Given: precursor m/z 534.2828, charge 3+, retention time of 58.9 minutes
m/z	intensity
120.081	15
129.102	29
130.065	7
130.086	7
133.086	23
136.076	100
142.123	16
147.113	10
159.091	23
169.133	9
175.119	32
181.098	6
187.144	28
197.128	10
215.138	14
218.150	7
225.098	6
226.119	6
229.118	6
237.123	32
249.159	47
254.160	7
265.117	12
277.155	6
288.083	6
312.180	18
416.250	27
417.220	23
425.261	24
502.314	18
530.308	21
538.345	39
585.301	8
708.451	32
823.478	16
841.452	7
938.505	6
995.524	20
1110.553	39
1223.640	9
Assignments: 136.076: Imm-Y | 175.119: y1 | 187.144: a2 | 197.128: b2-18 | 215.138: b2 | 229.118: internal ID | 237.123: internal TY-28 | 249.159: internal YI-28 | 265.117: internal TY | 277.155: internal YI | 288.083: internal DGD | 312.180: y2 | 425.261: y3 | 538.345: y4 | 708.451: y6 | 823.478: y7 | 938.505: y8 | 995.524: y9 | 1110.553: y10 | 1223.640: y11
Putative peptide: ITYIDGDN[+0.9840]GILLHR
Conf.: high
Modifications: deamidation on N8
Formula: C71H113N19O23
Monoisotopic mass: 1599.8257 Da
Backbone bonds with an ion: 11 of 13
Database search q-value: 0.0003
Measured neutral mass: 1599.827 Da
Residues whose order the peaks leave open: I1-T2, G9-I10

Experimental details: The digesting enzyme was trypsin. These are HCD spectra acquired on Q Exactive.